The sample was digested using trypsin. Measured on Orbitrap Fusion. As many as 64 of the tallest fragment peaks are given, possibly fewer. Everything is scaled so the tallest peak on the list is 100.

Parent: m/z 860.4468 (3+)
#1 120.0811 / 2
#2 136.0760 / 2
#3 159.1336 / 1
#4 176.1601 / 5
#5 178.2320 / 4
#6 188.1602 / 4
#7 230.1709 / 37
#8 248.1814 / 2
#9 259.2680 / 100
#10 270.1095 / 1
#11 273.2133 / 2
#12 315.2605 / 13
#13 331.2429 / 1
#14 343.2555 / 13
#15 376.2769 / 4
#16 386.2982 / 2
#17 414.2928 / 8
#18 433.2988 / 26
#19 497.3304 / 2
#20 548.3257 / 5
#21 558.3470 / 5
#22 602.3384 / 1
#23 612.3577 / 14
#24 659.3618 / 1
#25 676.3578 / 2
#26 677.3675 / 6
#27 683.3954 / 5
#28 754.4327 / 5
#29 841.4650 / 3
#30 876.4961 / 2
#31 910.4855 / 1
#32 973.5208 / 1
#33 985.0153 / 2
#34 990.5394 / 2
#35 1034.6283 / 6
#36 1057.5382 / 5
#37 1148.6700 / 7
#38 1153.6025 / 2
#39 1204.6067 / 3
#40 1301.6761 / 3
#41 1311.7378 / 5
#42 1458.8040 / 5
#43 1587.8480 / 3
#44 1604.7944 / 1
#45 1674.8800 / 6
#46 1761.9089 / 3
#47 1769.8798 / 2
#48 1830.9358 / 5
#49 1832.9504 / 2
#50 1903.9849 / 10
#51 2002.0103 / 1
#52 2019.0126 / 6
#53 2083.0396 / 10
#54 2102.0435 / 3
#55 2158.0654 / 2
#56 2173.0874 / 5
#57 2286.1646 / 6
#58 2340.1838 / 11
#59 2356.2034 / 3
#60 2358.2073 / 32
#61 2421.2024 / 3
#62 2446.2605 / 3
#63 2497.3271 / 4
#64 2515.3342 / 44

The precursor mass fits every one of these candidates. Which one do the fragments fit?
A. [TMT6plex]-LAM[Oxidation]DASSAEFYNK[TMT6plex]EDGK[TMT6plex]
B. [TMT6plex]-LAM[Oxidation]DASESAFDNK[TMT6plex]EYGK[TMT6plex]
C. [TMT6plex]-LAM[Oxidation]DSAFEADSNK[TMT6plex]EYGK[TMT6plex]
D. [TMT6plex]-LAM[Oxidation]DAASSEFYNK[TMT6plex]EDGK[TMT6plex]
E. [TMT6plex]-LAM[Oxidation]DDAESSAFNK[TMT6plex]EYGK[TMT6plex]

Option D: [TMT6plex]-LAM[Oxidation]DAASSEFYNK[TMT6plex]EDGK[TMT6plex].

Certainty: 99%
Explained peaks: 376.2769 -> y1 | 433.2988 -> y2 | 548.3257 -> y3 | 677.3675 -> y4 | 1034.6283 -> y5 | 1148.6700 -> y6 | 1311.7378 -> y7 | 1458.8040 -> y8 | 1587.8480 -> y9 | 1674.8800 -> y10 | 1761.9089 -> y11 | 1832.9504 -> y12 | 1903.9849 -> y13 | 2019.0126 -> y14 | 343.2555 -> b1 | 414.2928 -> b2 | 676.3578 -> b4 | 659.3618 -> y4-H2O | 2102.0435 -> y15-CH4SO | 2173.0874 -> y16-CH4SO | 497.3304 -> b3-CH4SO | 612.3577 -> b4-CH4SO | 683.3954 -> b5-CH4SO | 754.4327 -> b6-CH4SO | 841.4650 -> b7-CH4SO | 1057.5382 -> b9-CH4SO | 1204.6067 -> b10-CH4SO | 2083.0396 -> b15-CH4SO | 315.2605 -> a1 | 386.2982 -> a2 | 602.3384 -> int(K[TMT6plex]ED) | 120.0811 -> imm. F | 136.0760 -> imm. Y | 230.1709 -> tag ion